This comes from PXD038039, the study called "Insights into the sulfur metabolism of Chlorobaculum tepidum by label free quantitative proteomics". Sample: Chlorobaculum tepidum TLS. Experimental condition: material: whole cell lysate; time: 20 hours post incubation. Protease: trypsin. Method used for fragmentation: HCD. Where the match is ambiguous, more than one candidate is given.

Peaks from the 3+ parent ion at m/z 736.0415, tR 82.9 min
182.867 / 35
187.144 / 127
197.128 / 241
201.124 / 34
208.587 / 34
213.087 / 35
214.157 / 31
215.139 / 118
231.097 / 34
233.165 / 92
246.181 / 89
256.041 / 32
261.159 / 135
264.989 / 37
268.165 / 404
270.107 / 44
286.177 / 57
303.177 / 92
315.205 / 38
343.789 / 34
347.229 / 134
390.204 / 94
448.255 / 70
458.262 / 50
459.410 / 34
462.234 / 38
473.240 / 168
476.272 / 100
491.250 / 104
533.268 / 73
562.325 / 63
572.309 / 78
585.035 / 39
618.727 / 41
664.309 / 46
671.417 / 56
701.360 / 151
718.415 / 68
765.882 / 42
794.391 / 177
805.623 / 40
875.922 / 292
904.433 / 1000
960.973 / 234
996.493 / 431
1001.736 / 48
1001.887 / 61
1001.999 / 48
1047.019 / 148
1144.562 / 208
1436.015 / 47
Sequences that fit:
1) LTAIGYGETRPVATNETEAGR (0.99)
Mods: none
Theoretical neutral mass: 2205.1026 Da
Mass error: +0.0 ppm
Cleavages seen: 11 of 20
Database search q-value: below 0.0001
Protein: OmpA family protein (CT1353, Q8KCR0)
Residues whose order the peaks leave open: T9-R10, P11-E16, T17-E18, A19-R21
Fragment ions: {"a2": 187.144, "b2-18": 197.128, "ET-18 internal": 213.087, "b2": 215.139, "ET internal": 231.097, "b3-18": 268.165, "b3": 286.177, "y3": 303.177, "y5": 533.268, "y13(2+)": 701.360, "y14(2+)": 765.882, "y15(2+)": 794.391, "y16(2+)": 875.922, "y17(2+)": 904.433, "y18(2+)": 960.973, "y19(2+)": 996.493, "y20(2+)": 1047.019, "y11": 1144.562}